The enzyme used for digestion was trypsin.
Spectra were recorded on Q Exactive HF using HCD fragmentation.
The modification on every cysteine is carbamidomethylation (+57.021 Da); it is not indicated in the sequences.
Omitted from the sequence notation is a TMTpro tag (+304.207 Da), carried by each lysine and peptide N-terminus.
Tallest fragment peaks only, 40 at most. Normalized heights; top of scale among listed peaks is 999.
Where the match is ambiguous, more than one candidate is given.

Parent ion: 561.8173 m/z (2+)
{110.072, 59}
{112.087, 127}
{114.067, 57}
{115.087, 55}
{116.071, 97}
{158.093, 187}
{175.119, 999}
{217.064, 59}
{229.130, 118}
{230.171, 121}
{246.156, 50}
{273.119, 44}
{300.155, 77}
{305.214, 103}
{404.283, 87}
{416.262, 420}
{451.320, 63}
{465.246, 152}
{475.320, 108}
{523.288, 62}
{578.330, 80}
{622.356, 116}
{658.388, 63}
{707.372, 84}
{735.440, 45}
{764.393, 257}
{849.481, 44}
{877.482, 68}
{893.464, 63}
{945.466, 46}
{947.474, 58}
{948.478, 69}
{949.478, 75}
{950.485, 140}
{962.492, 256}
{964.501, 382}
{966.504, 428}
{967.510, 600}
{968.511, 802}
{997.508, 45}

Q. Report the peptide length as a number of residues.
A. Number of residues: 7.

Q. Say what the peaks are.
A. 175.12 is y1+ +R, 246.16 is y2+ +A, 416.26 is y4+ +GL, 658.39 is y6+ +LE, 465.25 is b1+ +C, 578.33 is b2+ +L, 707.37 is b3+ +E, 764.39 is b4+ +G, 877.48 is b5+ +L, 158.09 is y1-NH3+, 229.13 is y2-NH3+, 849.48 is a5+, 300.16 is int LEG, 112.09 is immonium R-NH3, 305.21 is intact tag

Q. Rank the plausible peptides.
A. CLEGLAR, probability 99%

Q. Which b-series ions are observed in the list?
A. b1, b2, b3, b4 and b5.

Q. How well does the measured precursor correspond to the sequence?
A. The m/z should be 561.8167 in theory, so the error is +1.1 ppm.

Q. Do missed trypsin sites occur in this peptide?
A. No site was missed.